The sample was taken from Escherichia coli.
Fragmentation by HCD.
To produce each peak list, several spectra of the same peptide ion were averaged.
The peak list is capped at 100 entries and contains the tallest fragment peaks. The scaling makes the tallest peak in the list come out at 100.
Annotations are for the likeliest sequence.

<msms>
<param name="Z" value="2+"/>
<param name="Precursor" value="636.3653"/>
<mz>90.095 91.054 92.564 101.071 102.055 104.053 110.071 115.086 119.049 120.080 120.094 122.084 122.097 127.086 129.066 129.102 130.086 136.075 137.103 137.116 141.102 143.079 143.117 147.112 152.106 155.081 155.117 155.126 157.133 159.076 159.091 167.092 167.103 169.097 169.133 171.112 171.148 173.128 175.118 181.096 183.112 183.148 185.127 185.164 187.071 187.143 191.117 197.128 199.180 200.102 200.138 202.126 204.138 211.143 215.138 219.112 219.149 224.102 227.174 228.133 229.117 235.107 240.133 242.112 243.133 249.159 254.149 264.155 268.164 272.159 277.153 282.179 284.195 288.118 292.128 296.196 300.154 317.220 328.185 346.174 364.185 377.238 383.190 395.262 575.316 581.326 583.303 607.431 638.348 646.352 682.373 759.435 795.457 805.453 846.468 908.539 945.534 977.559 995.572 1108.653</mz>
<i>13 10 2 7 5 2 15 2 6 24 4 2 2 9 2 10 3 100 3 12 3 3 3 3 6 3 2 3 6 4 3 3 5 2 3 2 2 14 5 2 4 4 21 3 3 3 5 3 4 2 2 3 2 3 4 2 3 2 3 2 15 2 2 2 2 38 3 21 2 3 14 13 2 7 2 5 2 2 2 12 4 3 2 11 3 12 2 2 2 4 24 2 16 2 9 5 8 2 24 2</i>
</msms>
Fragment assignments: 102.06 E immonium, 136.08 Y immonium, 159.08 internal-TG, 183.15 internal-LP-CO, 185.13 y1, 187.07 internal-GE, 187.14 internal-LT-CO, 197.13 internal-LT-H2O, 199.18 internal-LL-CO, 211.14 internal-LP, 215.14 internal-LT, 227.17 internal-LL, 243.13 internal-EL, 249.16 a2, 254.15 internal-LTG-H2O, 272.16 internal-LTG, 277.15 b2, 282.18 y2, 288.12 internal-TGE, 300.15 internal-GEL, 346.17 b3-H2O, 364.19 b3, 395.26 y3, 581.33 y5, 682.37 y6, 795.46 y7, 908.54 y8, 977.56 y9-H2O, 995.57 y9, 1108.65 y10
What it could be:
#1 YLSLLTGELPR[Label:13C(6)15N(4)] (prob. 99%)
Modifications: a heavy SILAC label on R11
Share of listed intensity explained: 52%
Bond coverage: 9 of 10
Source protein: Protein YdcF (ydcF, P34209)
Location: 208-218
Organism: Escherichia coli